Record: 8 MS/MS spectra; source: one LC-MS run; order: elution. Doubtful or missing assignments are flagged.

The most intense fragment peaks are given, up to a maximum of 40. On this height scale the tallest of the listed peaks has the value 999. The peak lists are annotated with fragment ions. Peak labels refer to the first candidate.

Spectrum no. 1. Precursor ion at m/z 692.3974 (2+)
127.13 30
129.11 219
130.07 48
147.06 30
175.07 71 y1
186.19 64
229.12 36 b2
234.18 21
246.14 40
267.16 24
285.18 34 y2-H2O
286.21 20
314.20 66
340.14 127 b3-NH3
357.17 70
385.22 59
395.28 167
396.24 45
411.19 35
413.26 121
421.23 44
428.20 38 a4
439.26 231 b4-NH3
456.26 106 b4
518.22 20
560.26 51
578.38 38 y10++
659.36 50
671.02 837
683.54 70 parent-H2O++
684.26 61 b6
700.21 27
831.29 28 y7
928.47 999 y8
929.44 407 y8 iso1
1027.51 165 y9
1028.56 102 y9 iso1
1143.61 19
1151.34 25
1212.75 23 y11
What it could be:
1) K(+43.01)GKVPMNIVAQR (confidence 0.55)
2) KGK(+43.01)VPMNIVAQR (confidence 0.30)

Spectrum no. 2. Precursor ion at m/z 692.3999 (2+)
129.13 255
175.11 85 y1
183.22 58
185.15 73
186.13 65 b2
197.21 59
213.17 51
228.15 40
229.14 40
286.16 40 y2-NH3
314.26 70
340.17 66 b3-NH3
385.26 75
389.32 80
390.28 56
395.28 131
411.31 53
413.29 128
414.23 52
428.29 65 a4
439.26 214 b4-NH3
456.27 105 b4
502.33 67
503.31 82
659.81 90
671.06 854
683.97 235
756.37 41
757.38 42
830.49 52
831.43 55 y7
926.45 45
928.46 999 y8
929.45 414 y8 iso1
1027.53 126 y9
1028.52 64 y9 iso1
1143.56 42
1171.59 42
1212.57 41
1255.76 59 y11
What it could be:
1) KGK(+43.01)VPMNIVAQR (confidence 0.80)
2) K(+43.01)GKVPMNIVAQR (confidence 0.05)

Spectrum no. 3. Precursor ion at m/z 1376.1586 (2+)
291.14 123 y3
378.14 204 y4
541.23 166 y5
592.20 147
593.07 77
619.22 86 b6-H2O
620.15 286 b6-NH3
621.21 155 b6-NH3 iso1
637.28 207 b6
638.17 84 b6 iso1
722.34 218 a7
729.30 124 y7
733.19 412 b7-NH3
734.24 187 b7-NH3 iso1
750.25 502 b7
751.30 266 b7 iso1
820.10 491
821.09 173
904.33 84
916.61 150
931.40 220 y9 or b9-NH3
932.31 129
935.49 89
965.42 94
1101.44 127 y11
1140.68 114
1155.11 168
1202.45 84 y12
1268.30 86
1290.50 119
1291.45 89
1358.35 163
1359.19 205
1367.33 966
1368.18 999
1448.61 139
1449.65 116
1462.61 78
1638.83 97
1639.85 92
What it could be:
1) QAQDGHLPTLDLTASTGISDTSYSGSK at M+1 (confidence 0.35)
2) QAQ(+0.98)DGHLPTLDLTASTGISDTSYSGSK (confidence 0.35)
3) Q(+0.98)AQDGHLPTLDLTASTGISDTSYSGSK (confidence 0.10)

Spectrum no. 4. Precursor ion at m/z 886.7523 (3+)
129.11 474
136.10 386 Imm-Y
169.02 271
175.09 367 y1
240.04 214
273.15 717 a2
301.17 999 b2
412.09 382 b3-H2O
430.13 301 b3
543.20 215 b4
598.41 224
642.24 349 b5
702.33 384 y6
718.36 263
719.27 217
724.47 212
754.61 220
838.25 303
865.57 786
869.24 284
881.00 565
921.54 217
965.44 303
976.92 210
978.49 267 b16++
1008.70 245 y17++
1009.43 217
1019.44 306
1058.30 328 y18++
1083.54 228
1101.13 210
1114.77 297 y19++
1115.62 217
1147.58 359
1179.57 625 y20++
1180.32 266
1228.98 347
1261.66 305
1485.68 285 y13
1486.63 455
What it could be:
1) HYEIVFM(+15.99)VHPDQSEQVPGMIER at M+1 (confidence 0.35)
2) HYEIVFM(+15.99)VHPDQ(+0.98)SEQVPGMIER (confidence 0.35)
3) HYEIVFM(+15.99)VHPDQSEQ(+0.98)VPGMIER (confidence 0.05)
4) HYEIVFMVHPDQ(+0.98)SEQVPGM(+15.99)IER (confidence 0.05)

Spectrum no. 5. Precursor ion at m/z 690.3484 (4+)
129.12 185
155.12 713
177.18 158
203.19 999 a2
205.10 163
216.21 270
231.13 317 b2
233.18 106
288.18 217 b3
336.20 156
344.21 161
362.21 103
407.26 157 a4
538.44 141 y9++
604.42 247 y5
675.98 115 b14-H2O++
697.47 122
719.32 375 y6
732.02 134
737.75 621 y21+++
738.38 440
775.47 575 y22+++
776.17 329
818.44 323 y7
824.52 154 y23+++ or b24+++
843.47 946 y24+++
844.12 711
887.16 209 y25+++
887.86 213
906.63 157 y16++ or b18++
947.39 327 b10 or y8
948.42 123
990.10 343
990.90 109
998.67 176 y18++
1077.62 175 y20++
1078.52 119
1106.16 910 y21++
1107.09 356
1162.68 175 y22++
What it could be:
1) VMGFIGGTSD(-18.01)RPAPISDKEVDAIMNR (confidence 0.35)
2) VMGFIGGTSDRPAPISD(-18.01)KEVDAIMNR (confidence 0.25)
3) VMGFIGGTS(-18.01)DRPAPISDKEVDAIMNR (confidence 0.15)
4) VMGFIGGTSDRPAPIS(-18.01)DKEVDAIMNR (confidence 0.10)

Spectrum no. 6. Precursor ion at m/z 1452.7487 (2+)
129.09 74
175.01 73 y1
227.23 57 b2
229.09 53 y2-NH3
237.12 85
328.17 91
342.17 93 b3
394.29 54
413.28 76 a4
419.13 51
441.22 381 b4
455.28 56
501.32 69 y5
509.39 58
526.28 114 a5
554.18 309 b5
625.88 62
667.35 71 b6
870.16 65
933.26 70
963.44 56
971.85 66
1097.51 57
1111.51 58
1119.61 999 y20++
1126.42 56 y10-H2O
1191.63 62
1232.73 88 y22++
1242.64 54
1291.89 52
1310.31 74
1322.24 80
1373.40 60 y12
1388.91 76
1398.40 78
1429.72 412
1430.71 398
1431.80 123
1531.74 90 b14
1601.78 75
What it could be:
1) ILDVLIPPAKNNWGQTEQQQ(+0.98)EPSAAR (confidence 0.25)
2) ILDVLIPPAKNNWGQTEQQ(+0.98)QEPSAAR (confidence 0.20)
3) ILDVLIPPAKNNWGQTEQ(+0.98)QQEPSAAR (confidence 0.15)
4) ILDVLIPPAKNNWGQ(+0.98)TEQQQEPSAAR (confidence 0.15)

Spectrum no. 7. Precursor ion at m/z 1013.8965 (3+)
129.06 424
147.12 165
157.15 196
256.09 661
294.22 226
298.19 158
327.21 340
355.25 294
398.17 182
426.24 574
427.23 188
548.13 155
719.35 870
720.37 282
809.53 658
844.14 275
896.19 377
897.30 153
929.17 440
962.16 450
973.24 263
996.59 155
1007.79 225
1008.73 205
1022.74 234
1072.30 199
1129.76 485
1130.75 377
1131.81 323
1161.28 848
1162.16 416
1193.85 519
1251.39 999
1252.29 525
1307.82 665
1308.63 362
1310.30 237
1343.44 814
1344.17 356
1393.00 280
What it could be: no confident match

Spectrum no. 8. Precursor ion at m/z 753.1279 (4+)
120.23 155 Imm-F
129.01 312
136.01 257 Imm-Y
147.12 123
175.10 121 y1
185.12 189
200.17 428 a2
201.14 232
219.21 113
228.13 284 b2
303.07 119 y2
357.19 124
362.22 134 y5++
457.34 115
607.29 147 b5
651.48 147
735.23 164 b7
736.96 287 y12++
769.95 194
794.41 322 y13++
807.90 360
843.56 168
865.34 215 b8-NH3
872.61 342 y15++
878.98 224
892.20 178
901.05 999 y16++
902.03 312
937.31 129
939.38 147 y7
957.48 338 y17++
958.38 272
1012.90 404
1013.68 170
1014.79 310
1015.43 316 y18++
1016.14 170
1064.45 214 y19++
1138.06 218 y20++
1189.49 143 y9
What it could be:
1) NLTDYGAFVDLGGVDGLLHITDMAW(+31.99)KR (confidence 0.50)
2) NLTDYGAFVDLGGVDGLLHITDM(+31.99)AWKR (confidence 0.40)

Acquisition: The protease used was trypsin. Which instrument and fragmentation? Orbitrap Fusion and HCD. The fragment scans are low resolution (about ±0.5 m/z).